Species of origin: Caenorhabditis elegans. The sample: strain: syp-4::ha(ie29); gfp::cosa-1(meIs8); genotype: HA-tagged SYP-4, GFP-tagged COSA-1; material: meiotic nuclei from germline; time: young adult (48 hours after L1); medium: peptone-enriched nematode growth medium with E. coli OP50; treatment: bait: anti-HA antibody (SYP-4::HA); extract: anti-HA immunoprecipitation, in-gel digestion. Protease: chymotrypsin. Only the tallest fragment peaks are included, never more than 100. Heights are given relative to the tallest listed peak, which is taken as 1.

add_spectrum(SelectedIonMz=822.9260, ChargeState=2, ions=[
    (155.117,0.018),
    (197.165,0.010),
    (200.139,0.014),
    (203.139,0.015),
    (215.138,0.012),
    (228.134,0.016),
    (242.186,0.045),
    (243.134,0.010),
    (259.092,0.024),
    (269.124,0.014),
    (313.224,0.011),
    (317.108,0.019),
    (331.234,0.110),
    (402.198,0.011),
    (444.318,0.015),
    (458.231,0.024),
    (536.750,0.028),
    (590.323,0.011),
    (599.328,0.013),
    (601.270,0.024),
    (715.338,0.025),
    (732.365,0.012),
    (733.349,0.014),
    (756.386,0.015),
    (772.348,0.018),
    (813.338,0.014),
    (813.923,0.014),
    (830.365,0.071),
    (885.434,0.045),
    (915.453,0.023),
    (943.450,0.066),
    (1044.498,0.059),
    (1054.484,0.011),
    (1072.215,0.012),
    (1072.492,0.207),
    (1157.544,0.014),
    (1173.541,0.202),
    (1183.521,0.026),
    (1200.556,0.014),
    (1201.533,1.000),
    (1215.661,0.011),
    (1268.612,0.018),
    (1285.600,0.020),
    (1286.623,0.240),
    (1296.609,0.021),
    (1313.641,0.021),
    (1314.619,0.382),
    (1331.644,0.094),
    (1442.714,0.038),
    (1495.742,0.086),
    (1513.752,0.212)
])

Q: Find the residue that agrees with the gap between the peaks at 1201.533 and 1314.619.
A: For a gap of 113.086, the match is leucine or isoleucine (L/I), with residue mass 113.084.

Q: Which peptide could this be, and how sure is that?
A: {"GGSDLERDLEEIKAL": 0.99}

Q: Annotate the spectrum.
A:
- 1201.53: b(11)
- 1314.62: b(12)
- 1286.62: a(12)
- 1513.75: b(14)
- 1072.49: b(10)
- 1173.54: a(11)
- 331.23: y(3)
- 1495.74: b(14)-H2O
- 830.37: b(8)
- 943.45: b(9)
- 1044.50: a(10)
- 242.19: internal IK
- 1442.71: b(13)
- 536.75: b(10)++
- 1183.52: b(11)-H2O
- 715.34: b(7)
- 259.09: internal EE
- 601.27: b(11)++
- 915.45: a(9)
- 1296.61: b(12)-H2O
- 317.11: b(4)
- 444.32: y(4)
- 203.14: y(2)
- 200.14: internal KA
- 813.92: precursor-H2O++
- 813.34: b(8)-NH3
- 599.33: y(10)-H2O++
- 215.14: internal LE-CO
- 313.22: y(3)-H2O
- 1054.48: b(10)-H2O
- 1215.66: y(10)
- 243.13: internal LE

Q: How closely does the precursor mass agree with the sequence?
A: By calculation the m/z is 822.9256, which means an error of +0.5 ppm.

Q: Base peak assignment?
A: The peak at m/z 1201.533 is assigned to b(11), which represents the first 11 residues (GGSDLERDLEE), charge 1+.

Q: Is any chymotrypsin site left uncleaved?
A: 2 found, after L5 and L9.

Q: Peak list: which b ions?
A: b4, b7, b8, b9, b10, b11, b12, b13 and b14.